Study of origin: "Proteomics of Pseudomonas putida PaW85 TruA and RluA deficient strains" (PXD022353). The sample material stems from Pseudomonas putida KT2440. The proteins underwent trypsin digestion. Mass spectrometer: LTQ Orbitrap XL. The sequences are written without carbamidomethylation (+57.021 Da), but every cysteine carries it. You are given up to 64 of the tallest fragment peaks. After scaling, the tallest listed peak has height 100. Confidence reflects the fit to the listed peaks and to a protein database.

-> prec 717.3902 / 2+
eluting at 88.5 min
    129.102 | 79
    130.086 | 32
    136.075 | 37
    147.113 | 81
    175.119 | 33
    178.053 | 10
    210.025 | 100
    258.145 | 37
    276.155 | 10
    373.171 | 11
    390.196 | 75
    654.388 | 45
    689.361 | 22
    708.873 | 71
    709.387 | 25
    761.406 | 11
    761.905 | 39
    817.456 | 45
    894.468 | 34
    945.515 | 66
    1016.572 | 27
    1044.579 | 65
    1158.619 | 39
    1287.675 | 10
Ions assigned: 147.113 y1+, 276.155 y2+, 390.196 y3+, 654.388 b6+, 817.456 b7+, 945.515 b8+, 1044.579 b9+, 1158.619 b10+, 1287.675 b11+, 129.102 y1-H2O+, 130.086 y1-NH3+, 258.145 y2-H2O+, 373.171 y3-NH3+, 708.873 precursor-NH3++, 136.075 imm(Y)
Top hit: RLAEIAYQVNEK
Probability: 99%
Alternatives: none close
Mods: none
Theoretical neutral mass: 1432.7674 Da
Precursor mass error: -1.1 ppm
Matched intensity: 70%
Bond coverage: 6 of 11
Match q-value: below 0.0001
Species: Pseudomonas putida
Precursor neutral mass: 1432.766 Da
Order taken from the database: R1-A6